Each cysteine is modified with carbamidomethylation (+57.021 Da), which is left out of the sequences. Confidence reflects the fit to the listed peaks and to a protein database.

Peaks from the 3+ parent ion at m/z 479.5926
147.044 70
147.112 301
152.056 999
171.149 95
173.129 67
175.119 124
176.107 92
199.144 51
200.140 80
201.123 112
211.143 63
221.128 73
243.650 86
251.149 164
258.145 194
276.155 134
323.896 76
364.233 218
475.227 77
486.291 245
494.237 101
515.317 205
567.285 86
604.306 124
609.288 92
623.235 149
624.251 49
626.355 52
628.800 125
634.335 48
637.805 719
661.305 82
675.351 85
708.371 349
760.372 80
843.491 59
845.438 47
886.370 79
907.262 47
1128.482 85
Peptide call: LHIVTEEEPLEK
Estimated confidence: 90%
Formula: C64H105N15O22
Calculated monoisotopic mass: 1435.7559 Da
Share of listed intensity explained: 22%
Cleavages seen: 5 of 11
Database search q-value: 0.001
From protein: SAX-2 (sax-2, Q5UBX5)
Location: 73-84
Species: Caenorhabditis elegans
Measured neutral mass: 1435.756 Da
Order taken from the database: L1-H2, V4-E8, P9-L10
Ion assignments:
147.11  y1
243.65  y4^2+
251.15  b2
258.15  y2-18
276.16  y2
364.23  b3
486.29  y4

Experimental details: The specimen is from Caenorhabditis elegans. Sample details: material: whole worm lysate, RNA bait pulldown; time: gravid adult; medium: NGM plates with E. coli HB101. Digested with trypsin. Mass spectrometer: Q Exactive. Fragment peaks have been charge-reduced to 1+ wherever their charge could be determined.